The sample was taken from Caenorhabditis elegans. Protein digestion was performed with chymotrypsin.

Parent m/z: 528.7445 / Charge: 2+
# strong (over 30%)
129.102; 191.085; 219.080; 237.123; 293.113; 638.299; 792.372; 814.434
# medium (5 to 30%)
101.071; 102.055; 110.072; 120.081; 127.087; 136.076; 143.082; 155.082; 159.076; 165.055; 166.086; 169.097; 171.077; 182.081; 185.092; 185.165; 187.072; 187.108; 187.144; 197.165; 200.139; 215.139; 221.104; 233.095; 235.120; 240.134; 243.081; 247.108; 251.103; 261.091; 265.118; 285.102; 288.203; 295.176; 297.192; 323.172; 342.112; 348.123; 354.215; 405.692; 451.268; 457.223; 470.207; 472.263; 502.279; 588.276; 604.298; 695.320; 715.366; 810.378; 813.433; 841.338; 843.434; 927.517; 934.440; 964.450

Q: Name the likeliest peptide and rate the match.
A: TYPGPAKC[+57.0215]Y - 99%

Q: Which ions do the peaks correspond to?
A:
y1 182.081
y2 342.112
y3 470.207
y5 638.299
y6 695.320
y7 792.372
b2 265.118
b2-H2O 247.108
a2 237.123
int(PAK) 297.192
int(PGPA) 323.172
int(GPAK) 354.215
int(PGPAK) 451.268
int(PAKC[+57.0215]) 457.223
imm(Y) 136.076

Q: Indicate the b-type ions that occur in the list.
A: b2.

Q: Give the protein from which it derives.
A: ET module (gfi-1, Q94246), residues 1865 to 1873; number of other genes with the same peptide: 1.

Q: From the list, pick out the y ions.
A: y1, y2, y3, y5, y6 and y7.